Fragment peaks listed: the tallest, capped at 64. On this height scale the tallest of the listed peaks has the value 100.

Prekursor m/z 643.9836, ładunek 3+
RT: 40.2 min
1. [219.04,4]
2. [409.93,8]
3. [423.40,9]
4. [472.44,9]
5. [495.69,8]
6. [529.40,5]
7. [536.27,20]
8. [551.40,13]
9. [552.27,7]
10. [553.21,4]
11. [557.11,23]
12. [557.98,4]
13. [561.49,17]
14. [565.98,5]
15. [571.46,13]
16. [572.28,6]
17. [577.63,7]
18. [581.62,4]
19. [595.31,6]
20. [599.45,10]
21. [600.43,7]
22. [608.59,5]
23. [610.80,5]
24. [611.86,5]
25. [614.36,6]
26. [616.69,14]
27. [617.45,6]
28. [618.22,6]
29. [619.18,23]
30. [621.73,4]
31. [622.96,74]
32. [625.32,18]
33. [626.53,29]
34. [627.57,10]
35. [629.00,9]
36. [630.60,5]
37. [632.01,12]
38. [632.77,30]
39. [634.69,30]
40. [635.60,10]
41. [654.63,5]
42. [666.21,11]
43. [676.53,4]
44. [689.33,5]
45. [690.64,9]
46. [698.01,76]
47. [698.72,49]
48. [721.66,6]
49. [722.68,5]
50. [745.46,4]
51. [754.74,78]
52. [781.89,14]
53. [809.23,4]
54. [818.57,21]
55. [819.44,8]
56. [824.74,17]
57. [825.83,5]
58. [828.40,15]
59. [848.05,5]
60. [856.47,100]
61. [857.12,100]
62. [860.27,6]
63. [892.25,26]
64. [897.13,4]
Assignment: FAGM(+15.99)ISADRM(+15.99)PGLQFTR - very high
PTMs: oxidation on M4 and oxidation on M10
Formula: C83H132N24O25S2
Calculated monoisotopic mass: 1928.9237 Da
Precursor error: +2.7 ppm
Measured neutral mass: 1928.929 Da
Stretches of unproven order: G3-I5, R9-M10, P11-L13, Q14-R17
Interpreted peaks: {"y4": 551.40, "y7": 818.57, "y7(2+)": 409.93, "y9(2+)": 561.49, "y10(2+)": 619.18, "y11(2+)": 654.63, "y12(2+)": 698.01, "y15(2+)": 856.47, "y15(3+)": 571.46, "y16(2+)": 892.25, "b2": 219.04, "b5": 536.27, "b10(2+)": 557.11, "b13(2+)": 690.64, "y3 or b4": 423.40, "y13(2+) or b14(2+)": 754.74, "y7+i": 819.44}

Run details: The origin of the sample is Trypanosoma brucei. Conditions of this sample: material: bloodstream-form cells, affinity-purified protein complexes; extract: tandem affinity purification eluate. Proteolysis: trypsin. Acquisition details: instrument LTQ Orbitrap, fragmentation CID. Low-resolution MS/MS; allow 0.5 m/z on fragment masses.